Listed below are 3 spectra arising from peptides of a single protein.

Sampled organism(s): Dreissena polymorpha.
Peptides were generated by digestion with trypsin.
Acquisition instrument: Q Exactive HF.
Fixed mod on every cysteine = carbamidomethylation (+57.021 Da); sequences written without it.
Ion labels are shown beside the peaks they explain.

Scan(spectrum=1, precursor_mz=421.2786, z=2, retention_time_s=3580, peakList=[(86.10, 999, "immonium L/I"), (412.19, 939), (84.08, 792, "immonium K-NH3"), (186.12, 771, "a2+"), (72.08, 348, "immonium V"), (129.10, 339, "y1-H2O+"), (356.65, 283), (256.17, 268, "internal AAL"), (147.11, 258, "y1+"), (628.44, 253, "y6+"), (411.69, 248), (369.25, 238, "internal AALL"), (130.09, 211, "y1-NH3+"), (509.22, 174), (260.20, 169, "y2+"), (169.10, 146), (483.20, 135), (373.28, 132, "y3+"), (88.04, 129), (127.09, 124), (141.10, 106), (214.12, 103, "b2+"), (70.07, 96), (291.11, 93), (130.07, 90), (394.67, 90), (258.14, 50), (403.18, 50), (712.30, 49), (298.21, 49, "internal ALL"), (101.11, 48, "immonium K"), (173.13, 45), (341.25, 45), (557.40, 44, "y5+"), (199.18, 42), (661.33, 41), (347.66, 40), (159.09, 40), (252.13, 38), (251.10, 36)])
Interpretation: NVAALLLK
Match probability: 0.98
Competing matches: none in contention

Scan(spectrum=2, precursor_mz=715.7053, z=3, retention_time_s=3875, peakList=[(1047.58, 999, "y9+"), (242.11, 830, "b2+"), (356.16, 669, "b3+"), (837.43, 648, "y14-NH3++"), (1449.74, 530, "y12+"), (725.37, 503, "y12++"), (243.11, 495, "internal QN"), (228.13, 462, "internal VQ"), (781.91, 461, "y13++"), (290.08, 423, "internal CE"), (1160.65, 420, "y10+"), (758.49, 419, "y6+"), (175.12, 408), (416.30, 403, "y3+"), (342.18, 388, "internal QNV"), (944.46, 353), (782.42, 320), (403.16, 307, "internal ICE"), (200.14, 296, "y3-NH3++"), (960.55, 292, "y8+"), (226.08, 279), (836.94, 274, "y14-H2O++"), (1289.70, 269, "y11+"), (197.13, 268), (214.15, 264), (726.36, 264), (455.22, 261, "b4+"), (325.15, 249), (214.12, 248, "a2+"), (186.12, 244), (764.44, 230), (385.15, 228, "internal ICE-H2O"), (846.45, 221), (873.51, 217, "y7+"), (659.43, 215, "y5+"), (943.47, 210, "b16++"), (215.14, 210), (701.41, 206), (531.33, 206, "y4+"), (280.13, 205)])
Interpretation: (ac)-AQNVQICEISSDVKDRLK
Match probability: 0.99
Competing matches: none in contention

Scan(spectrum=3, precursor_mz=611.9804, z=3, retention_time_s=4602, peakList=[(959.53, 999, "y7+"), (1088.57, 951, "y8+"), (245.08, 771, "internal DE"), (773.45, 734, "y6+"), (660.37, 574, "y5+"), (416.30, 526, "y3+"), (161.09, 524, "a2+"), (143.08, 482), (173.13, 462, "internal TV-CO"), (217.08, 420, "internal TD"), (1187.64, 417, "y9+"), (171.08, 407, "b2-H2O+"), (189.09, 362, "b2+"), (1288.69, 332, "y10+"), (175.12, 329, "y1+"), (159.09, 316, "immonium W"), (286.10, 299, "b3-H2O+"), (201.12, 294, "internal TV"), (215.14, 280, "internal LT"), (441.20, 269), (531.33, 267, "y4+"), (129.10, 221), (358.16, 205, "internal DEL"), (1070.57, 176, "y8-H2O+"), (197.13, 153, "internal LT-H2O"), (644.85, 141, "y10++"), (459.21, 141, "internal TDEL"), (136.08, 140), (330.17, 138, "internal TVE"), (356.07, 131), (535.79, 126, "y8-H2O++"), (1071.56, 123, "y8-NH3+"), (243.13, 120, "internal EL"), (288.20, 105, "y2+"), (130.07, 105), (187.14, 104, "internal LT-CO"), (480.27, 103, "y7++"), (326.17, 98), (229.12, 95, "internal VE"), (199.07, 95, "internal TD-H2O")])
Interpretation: STDELTVEWLEDKLR
Match probability: 0.99
Competing matches: none in contention

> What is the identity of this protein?
ADF-H domain-containing protein (DPMN_095697, A0A9D4L6Z7).

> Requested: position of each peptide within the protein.
AQNVQICEISSDVKDRLK (2-19), NVAALLLK (28-35), STDELTVEWLEDKLR (125-139).

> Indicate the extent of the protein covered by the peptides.
29% (41 of 142 residues).